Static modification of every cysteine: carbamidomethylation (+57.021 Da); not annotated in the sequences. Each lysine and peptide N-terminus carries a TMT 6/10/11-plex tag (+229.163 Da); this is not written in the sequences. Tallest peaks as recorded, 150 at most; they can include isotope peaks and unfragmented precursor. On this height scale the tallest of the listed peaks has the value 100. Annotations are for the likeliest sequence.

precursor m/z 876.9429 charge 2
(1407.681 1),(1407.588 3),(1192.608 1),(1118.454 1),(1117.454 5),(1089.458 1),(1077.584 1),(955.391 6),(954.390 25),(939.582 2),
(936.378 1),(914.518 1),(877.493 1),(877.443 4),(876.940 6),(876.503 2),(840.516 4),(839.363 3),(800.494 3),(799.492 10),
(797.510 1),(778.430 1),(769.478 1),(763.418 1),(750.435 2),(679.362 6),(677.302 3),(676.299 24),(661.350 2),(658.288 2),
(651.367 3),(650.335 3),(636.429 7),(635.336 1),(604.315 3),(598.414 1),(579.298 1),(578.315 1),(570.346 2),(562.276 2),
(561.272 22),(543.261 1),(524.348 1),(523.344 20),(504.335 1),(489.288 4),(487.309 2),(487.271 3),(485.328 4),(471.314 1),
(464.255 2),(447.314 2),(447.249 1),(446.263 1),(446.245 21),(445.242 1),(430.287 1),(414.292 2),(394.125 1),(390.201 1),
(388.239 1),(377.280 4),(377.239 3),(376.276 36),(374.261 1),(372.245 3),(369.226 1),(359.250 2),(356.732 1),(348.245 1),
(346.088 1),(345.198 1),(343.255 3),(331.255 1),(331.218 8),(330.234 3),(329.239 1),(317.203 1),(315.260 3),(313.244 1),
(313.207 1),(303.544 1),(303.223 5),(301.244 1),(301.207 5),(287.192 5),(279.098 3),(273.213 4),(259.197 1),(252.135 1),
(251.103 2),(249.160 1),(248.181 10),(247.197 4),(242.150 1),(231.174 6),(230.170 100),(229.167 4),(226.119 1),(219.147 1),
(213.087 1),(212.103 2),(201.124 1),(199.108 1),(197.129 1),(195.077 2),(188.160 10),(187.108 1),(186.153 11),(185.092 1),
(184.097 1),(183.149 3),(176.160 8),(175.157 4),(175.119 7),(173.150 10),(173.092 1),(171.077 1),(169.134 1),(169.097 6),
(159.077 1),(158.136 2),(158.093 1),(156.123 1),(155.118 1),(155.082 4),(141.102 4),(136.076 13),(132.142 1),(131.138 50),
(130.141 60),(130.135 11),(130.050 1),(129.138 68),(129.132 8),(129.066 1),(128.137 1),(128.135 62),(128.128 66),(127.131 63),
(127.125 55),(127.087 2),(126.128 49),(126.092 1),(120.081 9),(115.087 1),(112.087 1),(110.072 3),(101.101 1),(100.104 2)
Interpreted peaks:
- F immonium, 120.081
- reporter ion, 126.128
- reporter ion, 127.125
- reporter ion, 127.131
- reporter ion, 128.128
- reporter ion, 128.135
- reporter ion, 128.137
- reporter ion, 129.132
- reporter ion, 129.138
- reporter ion, 130.135
- reporter ion, 130.141
- reporter ion, 131.138
- reporter ion 13C, 132.142
- Y immonium, 136.076
- intact tag, 230.170
- intact tag 13C, 231.174
- int. DY-CO, 251.103
- int. DY, 279.098
- a1, 303.223
- b1, 331.218
- int. DDD, 346.088
- y1-NH3, 359.250
- y1, 376.276
- y1 13C, 377.280
- int. DDY, 394.125
- b2, 446.245
- b2 13C, 447.249
- y2, 523.344
- y2 13C, 524.348
- b3-H2O, 543.261
- b3, 561.272
- b3 13C, 562.276
- y3, 636.429
- b4-H2O, 658.288
- b4, 676.299
- b4 13C, 677.302
- y4, 799.492
- y4 13C, 800.494
- b5, 839.363
- precursor++, 876.940
- precursor++ 13C, 877.443
- y5, 914.518
- b6-H2O, 936.378
- b6, 954.390
- b6 13C, 955.391
- y6, 1077.584
- a7, 1089.458
- b7, 1117.454
- b7 13C, 1118.454
- y7, 1192.608
Likeliest peptide: TDDDYDYLFK 99%
Mods: only the fixed ones
Calculated monoisotopic mass: 1751.8660 Da
Measured neutral mass: 1751.871 Da
Residues the ladder does not order: none

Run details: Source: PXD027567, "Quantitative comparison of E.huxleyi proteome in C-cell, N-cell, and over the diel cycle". Biological source: Emiliania huxleyi. enzyme=trypsin. MS instrument: Q Exactive HF | fragmentation: HCD.